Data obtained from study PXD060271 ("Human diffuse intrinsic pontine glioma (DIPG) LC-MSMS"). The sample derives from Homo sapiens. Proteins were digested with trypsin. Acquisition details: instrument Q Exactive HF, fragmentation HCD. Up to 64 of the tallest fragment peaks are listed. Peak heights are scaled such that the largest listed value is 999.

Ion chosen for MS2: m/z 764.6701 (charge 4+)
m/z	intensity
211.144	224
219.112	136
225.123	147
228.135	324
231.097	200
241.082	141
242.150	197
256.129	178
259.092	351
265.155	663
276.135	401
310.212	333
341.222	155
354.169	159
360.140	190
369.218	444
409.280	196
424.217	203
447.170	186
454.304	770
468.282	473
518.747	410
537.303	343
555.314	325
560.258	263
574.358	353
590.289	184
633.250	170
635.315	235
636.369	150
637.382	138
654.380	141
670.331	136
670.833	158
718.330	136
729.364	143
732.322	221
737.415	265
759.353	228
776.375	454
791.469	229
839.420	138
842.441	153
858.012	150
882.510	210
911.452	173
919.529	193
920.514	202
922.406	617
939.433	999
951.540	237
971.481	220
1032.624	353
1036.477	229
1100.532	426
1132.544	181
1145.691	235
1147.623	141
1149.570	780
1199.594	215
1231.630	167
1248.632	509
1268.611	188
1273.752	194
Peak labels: y4+ (454.304) | b3+ (276.135) | y9+ (1032.624) | y10+ (1145.691) | y7+ (791.469) | y11+ (1273.752) | y8+ (919.529) | y15++ (858.012) | y11++ (637.382)
Assignment: GFAFVQLSSAM[+15.9949]DASQLLQILQSLHPPLK
Estimated probability: 90%
Modified residues: oxidation on M11; Chemical formula: C139H223N35O40S; Share of listed intensity explained: 15%; Backbone bonds with an ion: 8 of 27; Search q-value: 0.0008; Protein match: RNA-binding protein 5 (RBM5, P52756); Measured neutral mass: 3054.651 Da